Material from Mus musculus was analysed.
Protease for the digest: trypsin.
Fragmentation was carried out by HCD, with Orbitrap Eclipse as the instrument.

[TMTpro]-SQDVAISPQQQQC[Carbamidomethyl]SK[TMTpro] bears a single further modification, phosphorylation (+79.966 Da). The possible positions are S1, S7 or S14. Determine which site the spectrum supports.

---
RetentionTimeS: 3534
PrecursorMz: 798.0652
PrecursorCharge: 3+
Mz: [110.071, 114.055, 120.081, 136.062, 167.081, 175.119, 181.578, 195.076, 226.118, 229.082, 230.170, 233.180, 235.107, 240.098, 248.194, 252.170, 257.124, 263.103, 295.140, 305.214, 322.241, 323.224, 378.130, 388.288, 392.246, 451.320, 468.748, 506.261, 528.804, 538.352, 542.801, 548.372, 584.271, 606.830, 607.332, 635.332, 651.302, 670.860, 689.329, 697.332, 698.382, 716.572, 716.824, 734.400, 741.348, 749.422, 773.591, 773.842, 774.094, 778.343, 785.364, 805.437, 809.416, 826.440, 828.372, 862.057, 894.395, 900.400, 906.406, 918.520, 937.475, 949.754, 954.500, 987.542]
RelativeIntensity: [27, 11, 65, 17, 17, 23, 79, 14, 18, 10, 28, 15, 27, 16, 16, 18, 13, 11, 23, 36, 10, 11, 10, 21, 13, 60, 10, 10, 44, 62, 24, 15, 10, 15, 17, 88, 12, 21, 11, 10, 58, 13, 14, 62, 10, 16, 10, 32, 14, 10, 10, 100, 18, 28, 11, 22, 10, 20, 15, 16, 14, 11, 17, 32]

The location is S7: [TMTpro]-SQDVAIS[Phospho]PQQQQC[Carbamidomethyl]SK[TMTpro]. Supporting ion data: b3 at 635.332, b4 at 734.400 and b5 at 805.437. Fit: S7, not S1. ion(s): y2 at 538.352, y3 at 698.382 and y4 at 826.440 | fits: S7 | does not fit: S14.

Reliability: 0.99
Peak annotations: 805.437 b5 | 635.332 b3 | 538.352 y2 | 734.400 b4 | 451.320 y1 | 698.382 y3 | 305.214 cleaved tag | 987.542 b7-H3PO4 | 826.440 y4 | 809.416 y4-NH3 | 954.500 y5 | 607.332 a3 | 918.520 b6 | 937.475 y5-NH3 | 392.246 b1 | 468.748 y5-H2O²⁺